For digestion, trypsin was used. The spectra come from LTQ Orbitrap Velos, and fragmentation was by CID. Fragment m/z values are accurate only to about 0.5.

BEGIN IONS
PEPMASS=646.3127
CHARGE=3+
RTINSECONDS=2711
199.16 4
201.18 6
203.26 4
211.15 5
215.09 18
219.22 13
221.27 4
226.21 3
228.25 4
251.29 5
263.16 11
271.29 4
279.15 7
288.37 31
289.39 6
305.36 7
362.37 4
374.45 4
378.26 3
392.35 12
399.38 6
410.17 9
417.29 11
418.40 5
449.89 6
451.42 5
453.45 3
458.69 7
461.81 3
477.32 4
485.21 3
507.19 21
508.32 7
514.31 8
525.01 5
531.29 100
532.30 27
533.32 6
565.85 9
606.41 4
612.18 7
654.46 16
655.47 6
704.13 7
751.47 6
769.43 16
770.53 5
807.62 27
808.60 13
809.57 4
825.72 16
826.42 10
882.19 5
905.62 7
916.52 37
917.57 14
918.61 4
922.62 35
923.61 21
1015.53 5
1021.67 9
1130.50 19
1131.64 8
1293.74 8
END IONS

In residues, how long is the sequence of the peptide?
13 residues in total.

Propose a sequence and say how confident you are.
(itraq8)-SDFDM(ox)VDYLNELR (confident)

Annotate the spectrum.
271.29 (y2-NH3); 288.37 (y2); 392.35 (b1); 399.38 (y3-H2O); 417.29 (y3); 461.81 (y7++); 507.19 (b2); 514.31 (y4-NH3); 531.29 (y4); 532.30 (y4 M+1); 565.85 (b7++); 654.46 (b3); 655.47 (b3 M+1); 704.13 (b9++); 751.47 (b4-H2O); 769.43 (b4); 770.53 (b4 M+1); 807.62 (y6); 808.60 (y6 M+1); 825.72 (b11++); 882.19 (b12++); 916.52 (b5); 917.57 (b5 M+1); 922.62 (y7); 923.61 (y7 M+1); 1015.53 (b6); 1021.67 (y8); 1130.50 (b7); 1131.64 (b7 M+1); 1293.74 (b8)

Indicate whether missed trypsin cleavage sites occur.
No.

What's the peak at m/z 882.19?
The peak at m/z 882.19 comes from b12++, that is, the first 12 residues (SDFDMVDYLNEL), charge 2+.